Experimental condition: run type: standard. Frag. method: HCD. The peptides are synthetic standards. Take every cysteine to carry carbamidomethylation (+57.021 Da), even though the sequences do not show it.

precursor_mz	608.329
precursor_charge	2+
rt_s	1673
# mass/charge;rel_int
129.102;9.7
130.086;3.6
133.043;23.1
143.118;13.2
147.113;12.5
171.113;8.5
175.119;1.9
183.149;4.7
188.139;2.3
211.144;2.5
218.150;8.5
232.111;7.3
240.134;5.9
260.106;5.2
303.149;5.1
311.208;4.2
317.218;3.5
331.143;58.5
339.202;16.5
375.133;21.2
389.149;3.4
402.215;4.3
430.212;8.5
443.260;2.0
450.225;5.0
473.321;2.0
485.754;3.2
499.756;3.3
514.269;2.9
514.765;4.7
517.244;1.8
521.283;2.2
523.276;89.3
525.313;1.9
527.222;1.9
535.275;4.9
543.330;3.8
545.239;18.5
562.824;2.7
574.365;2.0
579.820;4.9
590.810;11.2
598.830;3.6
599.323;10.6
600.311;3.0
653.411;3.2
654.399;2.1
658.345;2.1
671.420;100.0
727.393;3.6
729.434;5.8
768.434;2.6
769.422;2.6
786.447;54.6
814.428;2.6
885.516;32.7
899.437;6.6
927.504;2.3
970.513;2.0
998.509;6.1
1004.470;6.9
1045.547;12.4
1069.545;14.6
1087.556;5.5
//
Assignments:
671.420: y6+
523.276: y9++
331.143: b3+
786.447: y7+
885.516: y8+
133.043: imm C(cam)
375.133: int CVD
545.239: b5+
1069.545: b10+
143.118: a2+
147.113: y1+
1045.547: y9+
599.323: parent-H2O++
129.102: y1-H2O+
218.150: y2+
171.113: b2+
430.212: b4+
232.111: int CV-CO
899.437: b8+
998.509: b9+
260.106: int CV
303.149: a3+
450.225: b8++
535.275: b10++
579.820: y10++
514.765: y9-NH3++
402.215: a4+
130.086: y1-NH3+
317.218: y3+
499.756: b9++
653.411: y6-H2O+
514.269: y9-H2O++
769.422: y7-NH3+
768.434: y7-H2O+
654.399: y6-NH3+
473.321: y4+
574.365: y5+
970.513: a9+
443.260: y8++
525.313: int PTRVA
517.244: a5+
Sequence: GLCVDPTRVAK - firm
Modified residues: only the fixed ones; Chemical formula: C51H90N16O16S; Calculated mass: 1214.6441 Da; Matched intensity: 85%; Backbone bonds with an ion: 10 of 10; Precursor neutral mass: 1214.643 Da; Order not fixed by the main ion series: none